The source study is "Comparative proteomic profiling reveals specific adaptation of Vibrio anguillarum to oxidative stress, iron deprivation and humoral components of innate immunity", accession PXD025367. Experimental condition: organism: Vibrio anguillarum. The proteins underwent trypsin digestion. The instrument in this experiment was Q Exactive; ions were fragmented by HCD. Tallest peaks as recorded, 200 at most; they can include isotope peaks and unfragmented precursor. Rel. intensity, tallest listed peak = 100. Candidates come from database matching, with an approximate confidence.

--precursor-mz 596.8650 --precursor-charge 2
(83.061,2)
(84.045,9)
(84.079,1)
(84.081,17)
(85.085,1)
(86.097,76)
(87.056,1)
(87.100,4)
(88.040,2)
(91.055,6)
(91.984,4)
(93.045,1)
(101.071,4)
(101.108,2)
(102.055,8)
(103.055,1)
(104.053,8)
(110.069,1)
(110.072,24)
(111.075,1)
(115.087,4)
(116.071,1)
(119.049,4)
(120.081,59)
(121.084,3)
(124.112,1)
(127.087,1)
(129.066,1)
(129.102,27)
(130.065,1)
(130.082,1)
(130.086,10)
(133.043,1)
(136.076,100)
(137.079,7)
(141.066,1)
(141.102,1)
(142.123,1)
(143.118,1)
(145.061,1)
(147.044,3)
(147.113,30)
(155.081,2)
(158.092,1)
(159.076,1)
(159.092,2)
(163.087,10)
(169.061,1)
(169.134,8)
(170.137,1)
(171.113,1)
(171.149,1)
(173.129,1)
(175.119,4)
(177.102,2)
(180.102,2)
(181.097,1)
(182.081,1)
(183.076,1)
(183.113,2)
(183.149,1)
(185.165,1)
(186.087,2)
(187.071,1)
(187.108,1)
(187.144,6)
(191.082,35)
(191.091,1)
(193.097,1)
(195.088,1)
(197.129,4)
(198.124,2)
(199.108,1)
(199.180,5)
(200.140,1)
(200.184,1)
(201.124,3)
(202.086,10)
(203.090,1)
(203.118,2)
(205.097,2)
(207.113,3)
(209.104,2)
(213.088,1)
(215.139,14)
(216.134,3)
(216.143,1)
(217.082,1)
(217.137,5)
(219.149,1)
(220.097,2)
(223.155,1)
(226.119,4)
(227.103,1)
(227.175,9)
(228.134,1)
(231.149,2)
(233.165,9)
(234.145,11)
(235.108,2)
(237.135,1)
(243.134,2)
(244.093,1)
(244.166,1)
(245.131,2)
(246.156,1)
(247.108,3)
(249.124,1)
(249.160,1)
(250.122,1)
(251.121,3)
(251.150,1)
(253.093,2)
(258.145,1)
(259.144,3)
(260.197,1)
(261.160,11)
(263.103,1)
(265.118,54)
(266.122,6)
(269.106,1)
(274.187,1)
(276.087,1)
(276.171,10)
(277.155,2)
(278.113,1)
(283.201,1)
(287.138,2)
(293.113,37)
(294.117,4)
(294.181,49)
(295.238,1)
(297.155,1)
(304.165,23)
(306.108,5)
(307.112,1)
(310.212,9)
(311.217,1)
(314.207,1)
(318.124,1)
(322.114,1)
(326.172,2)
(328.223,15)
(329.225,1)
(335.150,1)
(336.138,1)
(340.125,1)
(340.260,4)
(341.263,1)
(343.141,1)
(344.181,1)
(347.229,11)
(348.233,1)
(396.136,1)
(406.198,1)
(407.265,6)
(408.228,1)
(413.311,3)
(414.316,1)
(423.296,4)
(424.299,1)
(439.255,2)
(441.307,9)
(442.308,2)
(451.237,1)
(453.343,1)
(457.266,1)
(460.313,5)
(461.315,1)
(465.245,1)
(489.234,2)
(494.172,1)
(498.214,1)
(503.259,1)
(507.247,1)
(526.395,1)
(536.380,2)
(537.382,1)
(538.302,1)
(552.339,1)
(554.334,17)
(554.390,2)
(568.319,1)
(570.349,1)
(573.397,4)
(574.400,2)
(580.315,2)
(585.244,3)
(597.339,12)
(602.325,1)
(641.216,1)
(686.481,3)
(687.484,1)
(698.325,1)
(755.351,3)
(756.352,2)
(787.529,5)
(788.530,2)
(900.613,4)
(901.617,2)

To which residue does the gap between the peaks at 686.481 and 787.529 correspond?
Peak-to-peak difference 101.048; matches threonine (T), residue mass 101.048.

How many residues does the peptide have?
Peptide length = 10 residues.

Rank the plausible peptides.
1. YEITILILSK [very strong]

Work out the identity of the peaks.
136.08 imm(Y); 86.10 imm(L/I); 265.12 a2; 293.11 b2; 147.11 y1; 129.10 y1-H2O; 84.08 imm(K-NH3); 328.22 internal ITI; 234.15 y2; 347.23 y3; 130.09 y1-NH3; 441.31 internal ITIL; 84.05 imm(E-H2O); 310.21 internal ITI-H2O; 102.06 imm(E); 137.08 imm(Y) isotope; 266.12 a2 isotope; 460.31 y4; 787.53 y7; 573.40 y5; 294.12 b2 isotope; 87.10 imm(L/I) isotope; 900.61 y8; 340.26 internal ILI; 686.48 y6; 216.13 y2-H2O; 442.31 internal ITIL isotope; 901.62 y8 isotope; 788.53 y7 isotope; 101.11 imm(K); 489.23 b4-H2O; 326.17 internal EIT-H2O; 574.40 y5 isotope; 406.20 b3; 348.23 y3 isotope; 329.23 internal ITI isotope; 461.32 y4 isotope; 314.21 internal ILS; 687.48 y6 isotope; 85.09 imm(K-NH3) isotope; 344.18 internal EIT; 453.34 internal ILIL; 311.22 internal ITI-H2O isotope; 341.26 internal ILI isotope; 457.27 internal EITI; 507.25 b4

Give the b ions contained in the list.
b2, b3 and b4.

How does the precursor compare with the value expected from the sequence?
Calculation gives m/z 596.8630, hence an error of +3.3 ppm.

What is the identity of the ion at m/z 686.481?
At m/z 686.481 the ion is y6, which denotes the last 6 residues (ILILSK), charge 1+.